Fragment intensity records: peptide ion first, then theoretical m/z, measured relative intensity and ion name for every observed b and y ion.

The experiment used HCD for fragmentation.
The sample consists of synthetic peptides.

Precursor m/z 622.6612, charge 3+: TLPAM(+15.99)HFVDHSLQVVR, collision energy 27
175.119 ... 2 = y1
215.139 ... 16 = b2
274.187 ... 1 = y2
373.256 ... 1 = y3
419.748 ... 3 = y7(2+)
477.262 ... 1 = y8(2+)
501.314 ... 3 = y4
600.330 ... 2 = y10(2+)
668.860 ... 5 = y11(2+)
701.430 ... 5 = y6
742.377 ... 6 = y12(2+)
777.896 ... 6 = y13(2+)
826.422 ... 100 = y14(2+)
838.489 ... 4 = y7
953.516 ... 3 = y8
1052.585 ... 3 = y9
1199.653 ... 1 = y10
1336.712 ... 1 = y11

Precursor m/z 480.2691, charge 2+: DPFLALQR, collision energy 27
175.119 ... 5 = y1
213.087 ... 21 = b2
244.153 ... 1 = y4(2+)
300.695 ... 1 = y5(2+)
303.178 ... 7 = y2
360.155 ... 45 = b3
374.229 ... 5 = y6(2+)
416.262 ... 22 = y3
422.756 ... 27 = y7(2+)
473.239 ... 14 = b4
487.299 ... 100 = y4
544.277 ... 7 = b5
600.383 ... 60 = y5
657.361 ... 2 = b6
747.451 ... 38 = y6
785.419 ... 1 = b7
844.504 ... 1 = y7

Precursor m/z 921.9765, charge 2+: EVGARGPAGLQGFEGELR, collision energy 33
175.119 ... 39 = y1
229.118 ... 4 = b2
286.140 ... 7 = b3
288.203 ... 65 = y2
474.267 ... 44 = y4
513.278 ... 25 = b5
547.291 ... 7 = b12(2+)
570.299 ... 6 = b6
603.310 ... 7 = y5
637.330 ... 8 = y12(2+)
665.841 ... 7 = y13(2+)
738.389 ... 8 = b8
743.892 ... 6 = y14(2+)
750.378 ... 8 = y6
778.379 ... 4 = b16(2+)
779.410 ... 3 = y15(2+)
795.411 ... 7 = b9
807.400 ... 25 = y7
807.921 ... 7 = y16(2+)
857.455 ... 100 = y17(2+)
908.495 ... 17 = b10
935.458 ... 15 = y8
1036.553 ... 18 = b11
1048.542 ... 10 = y9
1093.575 ... 11 = b12
1105.564 ... 27 = y10
1176.601 ... 6 = y11
1240.643 ... 9 = b13
1273.654 ... 32 = y12
1330.675 ... 68 = y13
1369.686 ... 30 = b14
1426.707 ... 10 = b15
1555.750 ... 50 = b16
1668.834 ... 12 = b17

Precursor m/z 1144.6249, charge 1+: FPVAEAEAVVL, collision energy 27
245.128 ... 5 = b2
344.197 ... 9 = b3
415.234 ... 10 = b4
544.277 ... 22 = b5
615.314 ... 28 = b6
744.356 ... 45 = b7
815.393 ... 98 = b8
914.462 ... 100 = b9
1013.530 ... 29 = b10

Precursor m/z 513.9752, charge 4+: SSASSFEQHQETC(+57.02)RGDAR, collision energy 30
175.071 ... 31 = b2
175.119 ... 12 = y1
246.108 ... 5 = b3
246.156 ... 34 = y2
418.196 ... 4 = y7(2+)
418.204 ... 4 = y4
496.220 ... 10 = y12(3+)
545.233 ... 34 = b10(2+)
545.243 ... 34 = y13(3+)
546.746 ... 6 = y9(2+)
574.253 ... 61 = y14(3+)
603.264 ... 100 = y15(3+)
615.276 ... 18 = y10(2+)
626.943 ... 86 = y16(3+)
655.954 ... 26 = y17(3+)
679.305 ... 15 = y11(2+)
743.826 ... 13 = y12(2+)
817.360 ... 21 = y13(2+)
818.344 ... 11 = b14(2+)
860.876 ... 11 = y14(2+)

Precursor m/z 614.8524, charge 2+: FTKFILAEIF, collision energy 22
166.086 ... 35 = y1
249.123 ... 4 = b2
279.170 ... 36 = y2
377.218 ... 3 = b3
408.213 ... 5 = y3
411.250 ... 3 = b7(2+)
475.771 ... 42 = b8(2+)
479.250 ... 4 = y4
524.287 ... 2 = b4
532.313 ... 17 = b9(2+)
592.334 ... 4 = y5
637.371 ... 8 = b5
750.455 ... 12 = b6
821.492 ... 13 = b7
950.535 ... 100 = b8
980.582 ... 3 = y8
1063.619 ... 26 = b9

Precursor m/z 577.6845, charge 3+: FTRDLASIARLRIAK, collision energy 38
147.113 ... 100 = y1
218.150 ... 25 = y2
249.123 ... 13 = b2
260.629 ... 5 = b4(2+)
331.234 ... 10 = y3
352.690 ... 6 = b6(2+)
396.206 ... 8 = b7(2+)
405.224 ... 13 = b3
414.282 ... 6 = y7(2+)
487.335 ... 6 = y4
520.251 ... 34 = b4
549.859 ... 15 = y10(2+)
600.419 ... 12 = y5
606.401 ... 52 = y11(2+)
633.336 ... 21 = b5
663.914 ... 60 = y12(2+)
704.373 ... 30 = b6
791.405 ... 67 = b7
792.970 ... 6 = b14(2+)
904.489 ... 13 = b8

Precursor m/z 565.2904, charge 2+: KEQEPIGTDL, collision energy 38
132.102 ... 74 = y1
247.129 ... 100 = y2
258.145 ... 14 = b2
306.653 ... 3 = b5(2+)
348.177 ... 4 = y3
386.203 ... 19 = b3
405.198 ... 5 = y4
515.246 ... 80 = b4
518.282 ... 2 = y5
612.299 ... 39 = b5
615.335 ... 14 = y6
725.383 ... 40 = b6
782.404 ... 18 = b7
883.452 ... 6 = b8
998.479 ... 19 = b9

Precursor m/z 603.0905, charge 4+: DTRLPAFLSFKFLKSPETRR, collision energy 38
175.119 ... 47 = y1
216.638 ... 21 = y3(2+)
217.082 ... 5 = b2
292.164 ... 9 = b5(2+)
327.682 ... 5 = b6(2+)
329.685 ... 13 = y5(2+)
378.552 ... 2 = y9(3+)
401.216 ... 8 = b7(2+)
421.251 ... 10 = y10(3+)
432.268 ... 8 = y3
437.249 ... 20 = y7(2+)
457.758 ... 2 = b8(2+)
470.273 ... 6 = y11(3+)
486.267 ... 20 = b4
493.791 ... 34 = y8(2+)
499.284 ... 11 = y12(3+)
501.274 ... 3 = b9(2+)
536.979 ... 3 = y13(3+)
561.310 ... 3 = y4
567.325 ... 100 = y9(2+)
583.320 ... 3 = b5
586.002 ... 2 = y14(3+)
631.372 ... 49 = y10(2+)
642.032 ... 3 = y16(3+)
654.357 ... 58 = b6
658.363 ... 12 = y5
704.907 ... 26 = y11(2+)
712.390 ... 4 = b12(2+)
745.395 ... 10 = y6
748.423 ... 70 = y12(2+)
801.425 ... 53 = b7
804.965 ... 17 = y13(2+)
873.490 ... 4 = y7
878.499 ... 6 = y14(2+)
914.017 ... 4 = y15(2+)
914.509 ... 12 = b8
986.574 ... 2 = y8
1001.541 ... 9 = b9
1148.610 ... 5 = b10

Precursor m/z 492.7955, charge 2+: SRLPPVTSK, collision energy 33
147.113 ... 66 = y1
227.642 ... 30 = b4(2+)
234.145 ... 86 = y2
244.140 ... 17 = b2
276.169 ... 36 = b5(2+)
314.687 ... 2 = y6(2+)
325.703 ... 4 = b6(2+)
335.193 ... 54 = y3
357.224 ... 40 = b3
376.227 ... 11 = b7(2+)
434.261 ... 4 = y4
454.277 ... 10 = b4
531.314 ... 11 = y5
551.330 ... 6 = b5
628.366 ... 29 = y6
650.398 ... 100 = b6
741.451 ... 11 = y7
751.446 ... 50 = b7
838.478 ... 34 = b8

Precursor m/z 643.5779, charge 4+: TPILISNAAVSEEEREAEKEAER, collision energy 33
175.119 ... 19 = y1
199.108 ... 17 = b2
312.192 ... 14 = b3
316.672 ... 6 = y5(2+)
375.199 ... 4 = y3
425.276 ... 12 = b4
504.241 ... 4 = y4
531.245 ... 7 = y13(3+)
538.360 ... 7 = b5
559.283 ... 15 = y9(2+)
564.267 ... 8 = y14(3+)
611.626 ... 6 = y16(3+)
623.805 ... 11 = y10(2+)
632.336 ... 10 = y5
649.640 ... 5 = y17(3+)
678.651 ... 12 = y18(3+)
688.326 ... 12 = y11(2+)
716.345 ... 9 = y19(3+)
739.435 ... 10 = b7
752.847 ... 12 = y12(2+)
754.040 ... 8 = y20(3+)
761.379 ... 11 = y6
796.363 ... 100 = y13(2+)
810.472 ... 16 = b8
845.898 ... 65 = y14(2+)
870.444 ... 7 = b16(2+)
881.416 ... 40 = y15(2+)
916.935 ... 15 = y16(2+)
973.956 ... 9 = y17(2+)
1017.472 ... 36 = y18(2+)
1074.014 ... 9 = y19(2+)

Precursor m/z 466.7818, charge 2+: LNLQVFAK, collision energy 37
147.113 ... 43 = y1
218.150 ... 64 = y2
228.134 ... 100 = b2
341.218 ... 49 = b3
365.218 ... 90 = y3
410.240 ... 2 = y7(2+)
464.287 ... 56 = y4
469.277 ... 1 = b4
592.345 ... 21 = y5
705.429 ... 30 = y6
715.414 ... 8 = b6
819.472 ... 18 = y7